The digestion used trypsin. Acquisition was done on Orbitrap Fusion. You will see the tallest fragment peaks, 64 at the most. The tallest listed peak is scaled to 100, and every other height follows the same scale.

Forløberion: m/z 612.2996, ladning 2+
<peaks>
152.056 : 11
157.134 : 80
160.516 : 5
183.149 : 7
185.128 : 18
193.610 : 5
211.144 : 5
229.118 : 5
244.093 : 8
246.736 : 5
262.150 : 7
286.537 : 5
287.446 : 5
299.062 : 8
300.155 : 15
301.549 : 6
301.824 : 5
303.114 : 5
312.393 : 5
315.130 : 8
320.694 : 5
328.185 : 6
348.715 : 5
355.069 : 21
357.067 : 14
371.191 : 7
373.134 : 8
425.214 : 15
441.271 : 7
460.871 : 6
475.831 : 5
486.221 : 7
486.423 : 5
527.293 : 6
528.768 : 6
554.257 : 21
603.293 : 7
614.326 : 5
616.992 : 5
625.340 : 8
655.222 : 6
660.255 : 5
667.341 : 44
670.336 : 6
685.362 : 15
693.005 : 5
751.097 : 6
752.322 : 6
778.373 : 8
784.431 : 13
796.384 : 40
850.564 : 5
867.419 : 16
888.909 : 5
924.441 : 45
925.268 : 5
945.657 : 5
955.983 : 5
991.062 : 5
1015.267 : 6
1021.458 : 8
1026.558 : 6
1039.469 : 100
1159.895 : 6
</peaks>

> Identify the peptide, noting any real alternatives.
ALDGAELEYSR
Posterior probability: 99%

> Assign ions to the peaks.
{"1039.469": "y9", "157.134": "a2", "924.441": "y8", "667.341": "y5", "796.384": "y6", "554.257": "y4", "185.128": "b2", "867.419": "y7", "300.155": "b3", "425.214": "y3", "1021.458": "y9-H2O", "244.093": "int. DGA", "373.134": "int. DGAE", "778.373": "y6-H2O", "603.293": "precursor-H2O^2+", "371.191": "int. GAEL", "262.150": "y2", "670.336": "b7", "229.118": "int. LD"}

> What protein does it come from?
Uncharacterized protein (CHLRE_06g298350v5, A8IP37), residues 61 to 71.